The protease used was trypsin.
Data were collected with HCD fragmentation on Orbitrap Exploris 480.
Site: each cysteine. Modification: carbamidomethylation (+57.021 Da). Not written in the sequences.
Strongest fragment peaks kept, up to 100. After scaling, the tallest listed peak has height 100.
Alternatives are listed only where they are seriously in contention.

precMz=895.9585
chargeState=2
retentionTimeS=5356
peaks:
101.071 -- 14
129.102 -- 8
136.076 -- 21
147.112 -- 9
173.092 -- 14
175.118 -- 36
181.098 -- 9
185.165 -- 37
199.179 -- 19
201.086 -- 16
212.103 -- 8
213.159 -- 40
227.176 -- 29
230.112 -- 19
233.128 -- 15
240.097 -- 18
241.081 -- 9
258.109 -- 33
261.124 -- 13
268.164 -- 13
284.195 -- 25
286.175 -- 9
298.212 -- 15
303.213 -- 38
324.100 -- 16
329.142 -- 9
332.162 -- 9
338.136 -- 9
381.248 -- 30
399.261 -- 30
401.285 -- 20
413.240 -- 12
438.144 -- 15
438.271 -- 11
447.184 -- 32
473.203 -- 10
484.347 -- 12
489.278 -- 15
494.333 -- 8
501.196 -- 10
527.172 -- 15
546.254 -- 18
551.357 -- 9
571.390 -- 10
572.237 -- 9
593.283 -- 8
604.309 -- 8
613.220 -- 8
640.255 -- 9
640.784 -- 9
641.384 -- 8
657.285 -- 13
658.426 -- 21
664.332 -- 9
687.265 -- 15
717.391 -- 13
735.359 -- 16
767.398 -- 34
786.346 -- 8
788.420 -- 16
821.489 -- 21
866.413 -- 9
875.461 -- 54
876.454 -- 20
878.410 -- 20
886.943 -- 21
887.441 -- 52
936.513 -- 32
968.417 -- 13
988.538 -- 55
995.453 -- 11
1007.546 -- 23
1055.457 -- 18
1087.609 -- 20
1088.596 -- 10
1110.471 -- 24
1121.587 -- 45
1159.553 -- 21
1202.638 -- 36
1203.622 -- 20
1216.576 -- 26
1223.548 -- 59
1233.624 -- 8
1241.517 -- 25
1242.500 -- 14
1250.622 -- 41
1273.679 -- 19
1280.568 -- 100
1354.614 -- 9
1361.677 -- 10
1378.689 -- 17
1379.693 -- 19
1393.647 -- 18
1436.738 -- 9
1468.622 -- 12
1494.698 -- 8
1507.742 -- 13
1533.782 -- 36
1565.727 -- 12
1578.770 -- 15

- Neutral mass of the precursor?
  It comes to 1789.902 Da, via (m/z − 1.00728) × 2.

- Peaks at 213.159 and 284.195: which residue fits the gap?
  The residue mass of alanine (A) is 71.037, which matches the gap of 71.036.

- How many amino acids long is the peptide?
  A total of 16 residues.

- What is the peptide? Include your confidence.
  IVAEQENADYSGIIIR
ID confidence: 90%

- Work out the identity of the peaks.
  175.118: y1 | 401.285: y3 | 571.390: y5 | 658.426: y6 | 821.489: y7 | 936.513: y8 | 1007.546: y9 | 1121.587: y10 | 1250.622: y11 | 1378.689: y12 | 1507.742: y13 | 1578.770: y14 | 213.159: b2 | 284.195: b3 | 413.240: b4 | 1361.677: y12-NH3 | 185.165: a2 | 887.441: parent-NH3(2+) | 329.142: int. AEQ | 101.071: imm(Q) | 136.076: imm(Y) | 1379.693: y12 isotope

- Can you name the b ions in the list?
  b2, b3 and b4.

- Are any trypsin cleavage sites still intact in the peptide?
  The peptide contains none.

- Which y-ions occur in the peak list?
  y1, y3, y5, y6, y7, y8, y9, y10, y11, y12, y13 and y14.